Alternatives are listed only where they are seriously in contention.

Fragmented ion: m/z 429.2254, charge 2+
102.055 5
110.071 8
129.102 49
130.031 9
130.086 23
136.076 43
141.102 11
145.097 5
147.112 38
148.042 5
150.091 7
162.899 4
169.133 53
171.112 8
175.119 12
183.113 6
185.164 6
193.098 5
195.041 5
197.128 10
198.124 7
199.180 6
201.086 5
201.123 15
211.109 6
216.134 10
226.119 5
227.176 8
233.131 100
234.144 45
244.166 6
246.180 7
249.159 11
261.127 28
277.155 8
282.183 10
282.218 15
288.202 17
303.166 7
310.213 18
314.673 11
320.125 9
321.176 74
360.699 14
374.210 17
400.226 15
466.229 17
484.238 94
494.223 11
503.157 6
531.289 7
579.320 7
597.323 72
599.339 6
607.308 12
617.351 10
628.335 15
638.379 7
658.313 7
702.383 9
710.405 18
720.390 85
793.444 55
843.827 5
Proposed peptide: M(+15.99)LIYSSK - tentative, 50%; else M(+15.99)LLYSSK - tentative, 50%
The sequence fits with Ile and with Leu.
Neutral mass: 856.436 Da
Fragment ions, taking the likeliest candidate: 129.10 is y1-H2O; 130.09 is y1-NH3; 136.08 is imm(Y); 147.11 is y1; 197.13 is b2-CH4SO; 199.18 is internal-LI-CO; 216.13 is y2-H2O; 227.18 is internal-LI; 233.13 is a2; 234.14 is y2; 249.16 is internal-IY-CO; 261.13 is b2; 277.16 is internal-IY; 303.17 is y3-H2O; 310.21 is b3-CH4SO; 321.18 is y3; 374.21 is b3; 466.23 is y4-H2O; 484.24 is y4; 597.32 is y5; 710.41 is y6

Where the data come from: Protease: trypsin. Run on Orbitrap Fusion Lumos.